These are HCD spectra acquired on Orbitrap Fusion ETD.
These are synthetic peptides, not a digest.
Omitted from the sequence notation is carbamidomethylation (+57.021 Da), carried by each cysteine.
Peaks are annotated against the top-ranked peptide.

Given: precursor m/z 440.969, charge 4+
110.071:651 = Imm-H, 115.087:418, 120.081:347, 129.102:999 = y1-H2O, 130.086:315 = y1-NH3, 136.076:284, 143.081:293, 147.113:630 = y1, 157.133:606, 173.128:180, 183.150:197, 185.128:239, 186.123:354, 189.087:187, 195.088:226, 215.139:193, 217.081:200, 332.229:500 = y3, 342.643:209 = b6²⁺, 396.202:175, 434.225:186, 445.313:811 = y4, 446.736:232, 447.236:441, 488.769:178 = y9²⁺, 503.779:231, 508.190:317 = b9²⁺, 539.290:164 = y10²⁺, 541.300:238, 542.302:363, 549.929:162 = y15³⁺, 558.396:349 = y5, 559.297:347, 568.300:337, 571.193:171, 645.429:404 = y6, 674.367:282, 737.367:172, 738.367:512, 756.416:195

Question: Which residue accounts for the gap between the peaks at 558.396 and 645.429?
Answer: Between the peaks lies a gap of 87.033, matching serine (S), for which the residue mass is 87.032.

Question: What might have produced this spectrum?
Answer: LGHCTDTDDTSLLGKK
Confidence in the match: very high, 99%

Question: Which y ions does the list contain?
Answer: y1, y3, y4, y5, y6, y9, y10 and y15.